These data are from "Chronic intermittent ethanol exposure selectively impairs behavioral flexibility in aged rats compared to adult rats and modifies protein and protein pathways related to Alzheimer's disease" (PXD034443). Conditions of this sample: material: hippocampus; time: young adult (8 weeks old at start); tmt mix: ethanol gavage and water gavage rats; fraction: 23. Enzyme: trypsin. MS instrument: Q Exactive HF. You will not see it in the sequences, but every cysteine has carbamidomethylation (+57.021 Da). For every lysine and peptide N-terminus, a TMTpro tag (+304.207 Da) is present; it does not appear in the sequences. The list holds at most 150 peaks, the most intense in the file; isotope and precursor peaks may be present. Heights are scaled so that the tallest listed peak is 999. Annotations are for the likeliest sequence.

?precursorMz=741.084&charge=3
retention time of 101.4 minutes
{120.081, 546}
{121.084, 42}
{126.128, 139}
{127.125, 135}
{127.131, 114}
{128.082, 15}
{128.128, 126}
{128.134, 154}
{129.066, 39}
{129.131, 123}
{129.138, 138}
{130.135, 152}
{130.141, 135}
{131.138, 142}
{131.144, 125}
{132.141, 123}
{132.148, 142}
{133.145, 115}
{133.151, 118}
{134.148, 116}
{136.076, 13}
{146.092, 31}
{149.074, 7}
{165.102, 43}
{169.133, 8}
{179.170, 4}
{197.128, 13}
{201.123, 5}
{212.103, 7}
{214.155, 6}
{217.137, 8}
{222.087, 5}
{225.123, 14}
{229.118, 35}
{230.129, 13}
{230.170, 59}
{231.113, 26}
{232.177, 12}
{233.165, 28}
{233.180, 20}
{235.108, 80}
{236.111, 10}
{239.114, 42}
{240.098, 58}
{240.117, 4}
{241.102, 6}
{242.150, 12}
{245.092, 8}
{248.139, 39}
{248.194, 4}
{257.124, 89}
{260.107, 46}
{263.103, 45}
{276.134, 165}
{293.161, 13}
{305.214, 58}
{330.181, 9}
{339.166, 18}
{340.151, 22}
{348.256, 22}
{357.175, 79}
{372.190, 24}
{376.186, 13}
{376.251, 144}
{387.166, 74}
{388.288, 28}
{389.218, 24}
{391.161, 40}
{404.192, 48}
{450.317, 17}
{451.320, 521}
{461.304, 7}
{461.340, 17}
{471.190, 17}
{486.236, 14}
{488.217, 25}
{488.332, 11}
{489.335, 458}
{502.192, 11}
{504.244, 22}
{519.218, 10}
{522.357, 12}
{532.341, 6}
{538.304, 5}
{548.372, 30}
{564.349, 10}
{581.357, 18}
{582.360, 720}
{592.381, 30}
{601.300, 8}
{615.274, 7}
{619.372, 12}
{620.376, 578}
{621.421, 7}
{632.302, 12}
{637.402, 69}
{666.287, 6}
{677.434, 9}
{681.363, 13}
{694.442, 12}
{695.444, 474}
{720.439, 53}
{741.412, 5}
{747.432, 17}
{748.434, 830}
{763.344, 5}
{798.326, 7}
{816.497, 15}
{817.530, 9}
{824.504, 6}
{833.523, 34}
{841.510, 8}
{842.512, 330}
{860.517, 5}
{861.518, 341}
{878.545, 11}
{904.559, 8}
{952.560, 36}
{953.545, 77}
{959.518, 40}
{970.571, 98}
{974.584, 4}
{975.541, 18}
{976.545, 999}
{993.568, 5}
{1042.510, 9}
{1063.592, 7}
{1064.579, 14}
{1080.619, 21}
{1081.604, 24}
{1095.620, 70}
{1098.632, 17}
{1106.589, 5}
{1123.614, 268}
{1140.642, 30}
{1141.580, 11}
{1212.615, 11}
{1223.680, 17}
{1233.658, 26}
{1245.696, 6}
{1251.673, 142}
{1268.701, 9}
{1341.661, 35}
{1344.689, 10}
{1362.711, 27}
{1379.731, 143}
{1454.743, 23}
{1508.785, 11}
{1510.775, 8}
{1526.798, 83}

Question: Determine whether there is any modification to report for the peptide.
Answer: No modifications to list.

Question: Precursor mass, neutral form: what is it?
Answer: 2220.230 Da, which is the difference m/z − 1.00728 multiplied by 3.

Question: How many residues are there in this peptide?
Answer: Peptide length = 13 residues.

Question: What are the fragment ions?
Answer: 120.081 Imm-F, 121.084 Imm-F M+1, 126.128 tag reporter, 127.125 tag reporter, 127.131 tag reporter, 128.128 tag reporter, 128.134 tag reporter, 129.131 tag reporter, 129.138 tag reporter, 130.135 tag reporter, 130.141 tag reporter, 131.138 tag reporter, 131.144 tag reporter, 132.141 tag reporter, 132.148 tag reporter, 133.145 tag reporter, 133.151 tag reporter, 134.148 tag reporter, 201.123 int. LD-CO, 214.155 int. QL-CO, 229.118 int. LD, 235.108 int. DF-CO, 236.111 int. DF-CO M+1, 242.150 int. QL, 248.139 int. FQ-CO, 257.124 int. QQ, 260.107 int. MQ, 263.103 int. DF, 276.134 int. FQ, 305.214 cleaved tag, 348.256 a1+, 357.175 int. QLD, 376.186 int. LDF, 376.251 b1+, 389.218 int. QFL, 391.161 int. DFQ, 404.192 int. FQQ, 451.320 y1+, 461.340 a2+, 488.217 int. MQLD, 489.335 b2+, 504.244 int. QLDF, 519.218 int. DFQQ, 564.349 y2-H2O+, 582.360 y2+, 592.381 a3+, 620.376 b3+, 677.434 y3-H2O+, 695.444 y3+, 720.439 a4+, 748.434 b4+, 824.504 y4-H2O+, 833.523 a5+, 842.512 y4+, 861.518 b5+, 953.545 y5-NH3+, 959.518 b6-NH3+, 970.571 y5+, 976.545 b6+, 1081.604 y6-NH3+, 1095.620 a7+, 1098.632 y6+, 1106.589 b7-NH3+, 1123.614 b7+, 1223.680 a8+, 1233.658 b8-H2O+, 1245.696 y7+, 1251.673 b8+, 1362.711 b9-NH3+, 1379.731 b9+, 1508.785 b10-H2O+, 1526.798 b10+

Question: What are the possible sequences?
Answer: ALMQLDFQQFLMK
Certainty: 0.99

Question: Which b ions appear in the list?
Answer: b1, b2, b3, b4, b5, b6, b7, b8, b9 and b10.

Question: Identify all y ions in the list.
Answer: y1, y2, y3, y4, y5, y6 and y7.

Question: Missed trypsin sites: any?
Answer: Count: 0.

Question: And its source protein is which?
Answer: Syndetin (Vps50, F1LSG8), residues 875 to 887; number of other genes with the same peptide: 2.